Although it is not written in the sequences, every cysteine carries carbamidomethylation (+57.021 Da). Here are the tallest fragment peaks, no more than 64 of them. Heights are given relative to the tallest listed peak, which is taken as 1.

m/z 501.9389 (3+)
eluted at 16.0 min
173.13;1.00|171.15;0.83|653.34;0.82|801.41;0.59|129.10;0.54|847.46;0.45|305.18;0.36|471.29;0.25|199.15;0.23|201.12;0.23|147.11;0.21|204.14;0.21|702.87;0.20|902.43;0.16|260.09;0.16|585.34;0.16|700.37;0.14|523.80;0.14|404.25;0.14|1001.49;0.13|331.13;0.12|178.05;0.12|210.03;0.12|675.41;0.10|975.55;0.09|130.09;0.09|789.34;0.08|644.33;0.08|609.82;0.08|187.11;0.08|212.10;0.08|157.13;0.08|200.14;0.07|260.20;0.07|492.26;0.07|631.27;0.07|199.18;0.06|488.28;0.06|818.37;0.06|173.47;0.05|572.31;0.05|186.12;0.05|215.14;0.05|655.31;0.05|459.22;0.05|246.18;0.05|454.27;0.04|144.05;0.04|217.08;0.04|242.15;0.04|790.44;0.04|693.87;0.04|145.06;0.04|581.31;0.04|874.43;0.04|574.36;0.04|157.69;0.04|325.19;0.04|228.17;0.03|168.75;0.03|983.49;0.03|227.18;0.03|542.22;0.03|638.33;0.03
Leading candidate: VVSGDAKGDTGIVTGK (confident, 99%)
Theoretical neutral mass: 1502.7940 Da
Intensity explained: 70%
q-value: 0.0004
Residues whose order the peaks leave open: G11-I12
Ions assigned:
* 147.11 = y1 +K
* 204.14 = y2 +G
* 305.18 = y3 +T
* 404.25 = y4 +V
* 574.36 = y6 +GI
* 675.41 = y7 +T
* 790.44 = y8 +D
* 847.46 = y9 +G
* 975.55 = y10 +K
* 488.28 = y10^2
* 523.80 = y11^2 +A
* 581.31 = y12^2 +D
* 609.82 = y13^2 +G
* 653.34 = y14^2 +S
* 702.87 = y15^2 +V
* 199.15 = b2 +VV
* 129.10 = y1-18
* 130.09 = y1-17
* 186.12 = y2-18
* 187.11 = y2-17
* 572.31 = y12-18^2
* 644.33 = y14-18^2
* 693.87 = y15-18^2
* 325.19 = b4-18
* 171.15 = a2
* 145.06 = int(SG)
* 173.13 = int(VT-28)
* 200.14 = int(AK)
* 201.12 = int(VT)
* 217.08 = int(DT)
* 260.09 = int(SGD)
* 331.13 = int(SGDA)

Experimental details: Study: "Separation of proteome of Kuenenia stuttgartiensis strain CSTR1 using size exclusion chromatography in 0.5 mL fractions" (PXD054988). Biological source: Candidatus Kuenenia stuttgartensis. Conditions of this sample: run type: fraction series; strain: CSTR1; material: cell extract; extract: size exclusion fraction F4 (0.5 mL); fraction: F4. The digest was prepared with trypsin. The instrument in this experiment was Orbitrap Fusion; ions were fragmented by HCD.